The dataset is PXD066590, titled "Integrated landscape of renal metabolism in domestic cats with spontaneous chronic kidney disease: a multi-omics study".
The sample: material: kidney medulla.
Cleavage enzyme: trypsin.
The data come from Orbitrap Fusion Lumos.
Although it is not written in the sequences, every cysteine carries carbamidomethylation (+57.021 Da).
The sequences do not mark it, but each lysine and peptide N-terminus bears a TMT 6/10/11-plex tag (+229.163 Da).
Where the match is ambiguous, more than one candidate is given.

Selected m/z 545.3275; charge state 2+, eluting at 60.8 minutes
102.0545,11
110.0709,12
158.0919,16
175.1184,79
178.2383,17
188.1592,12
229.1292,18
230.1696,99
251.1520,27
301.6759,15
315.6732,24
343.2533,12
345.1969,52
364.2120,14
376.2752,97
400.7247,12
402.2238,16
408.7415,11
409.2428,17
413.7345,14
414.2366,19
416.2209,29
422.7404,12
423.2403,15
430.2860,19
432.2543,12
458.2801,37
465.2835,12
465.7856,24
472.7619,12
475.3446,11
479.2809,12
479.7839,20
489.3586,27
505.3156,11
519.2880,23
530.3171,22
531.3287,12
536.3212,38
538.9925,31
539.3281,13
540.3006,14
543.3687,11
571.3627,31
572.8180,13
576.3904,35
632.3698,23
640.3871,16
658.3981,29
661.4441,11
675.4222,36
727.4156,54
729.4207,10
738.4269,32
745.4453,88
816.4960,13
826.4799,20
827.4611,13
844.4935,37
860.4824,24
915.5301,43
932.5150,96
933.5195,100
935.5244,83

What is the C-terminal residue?
It is arginine (R).

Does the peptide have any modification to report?
None to report.

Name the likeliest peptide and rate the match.
* DLLSSVAR (99%)

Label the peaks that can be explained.
| m/z | ion |
|---|---|
| 158.0919 | y1-NH3 |
| 175.1184 | y1 |
| 229.1292 | y2-NH3 |
| 230.1696 | intact tag |
| 345.1969 | b1 |
| 430.2860 | a2 |
| 432.2543 | y4 |
| 458.2801 | b2 |
| 519.2880 | y5 |
| 536.3212 | prec-H2O^2 |
| 543.3687 | a3 |
| 571.3627 | b3 |
| 632.3698 | y6 |
| 640.3871 | b4-H2O |
| 658.3981 | b4 |
| 727.4156 | b5-H2O |
| 816.4960 | a6 |
| 826.4799 | b6-H2O |
| 844.4935 | b6 |
| 915.5301 | b7 |